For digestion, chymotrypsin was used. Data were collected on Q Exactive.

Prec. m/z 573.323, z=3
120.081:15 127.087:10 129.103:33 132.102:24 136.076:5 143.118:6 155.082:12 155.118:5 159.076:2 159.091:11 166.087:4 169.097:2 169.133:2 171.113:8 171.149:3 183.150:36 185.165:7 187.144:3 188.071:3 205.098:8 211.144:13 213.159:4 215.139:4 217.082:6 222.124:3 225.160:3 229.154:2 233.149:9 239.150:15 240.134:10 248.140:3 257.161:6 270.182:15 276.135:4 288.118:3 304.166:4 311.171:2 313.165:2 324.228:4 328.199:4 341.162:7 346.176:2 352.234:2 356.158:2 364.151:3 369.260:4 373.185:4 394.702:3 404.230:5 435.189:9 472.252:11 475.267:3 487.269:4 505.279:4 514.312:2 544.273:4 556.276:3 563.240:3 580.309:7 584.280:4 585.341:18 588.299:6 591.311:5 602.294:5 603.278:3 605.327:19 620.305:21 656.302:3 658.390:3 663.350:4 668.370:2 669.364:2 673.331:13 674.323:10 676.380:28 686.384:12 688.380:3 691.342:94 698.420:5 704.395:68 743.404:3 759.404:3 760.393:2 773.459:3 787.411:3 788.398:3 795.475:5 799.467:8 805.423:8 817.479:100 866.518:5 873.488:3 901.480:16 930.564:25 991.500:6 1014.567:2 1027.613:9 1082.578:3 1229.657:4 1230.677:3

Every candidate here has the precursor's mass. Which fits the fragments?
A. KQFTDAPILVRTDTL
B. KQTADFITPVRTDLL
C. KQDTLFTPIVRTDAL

A (KQFTDAPILVRTDTL). Matched b and y ions per candidate: 19 for A, 7 for B and 2 for C.

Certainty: firm
Fragment assignments: 120.08 = F immonium; 132.10 = y1; 169.10 = AP internal; 183.15 = PI-CO internal; 185.17 = LV-CO internal; 211.14 = PI internal; 213.16 = LV internal; 215.14 = y2-H2O; 217.08 = TD internal; 233.15 = y2; 239.15 = b2-H2O; 240.13 = b2-NH3; 248.14 = QF-CO internal; 257.16 = b2; 276.14 = QF internal; 288.12 = TDA internal; 324.23 = PIL internal; 346.18 = b6^2; 364.15 = FTD internal; 369.26 = LVR internal; 373.19 = RTD internal; 394.70 = b7^2; 404.23 = b3; 435.19 = FTDA internal; 472.25 = VRTD internal; 487.27 = b4-H2O; 505.28 = b4; 514.31 = y9^2; 588.30 = y5-NH3; 602.29 = b5-H2O; 603.28 = b5-NH3; 605.33 = y5; 620.31 = b5; 663.35 = a6; 673.33 = b6-H2O; 686.38 = y6-H2O; 691.34 = b6; 704.40 = y6; 743.40 = b13^2; 788.40 = b7; 799.47 = y7-H2O; 817.48 = y7; 873.49 = a8; 901.48 = b8; 930.56 = y8; 1014.57 = b9; 1027.61 = y9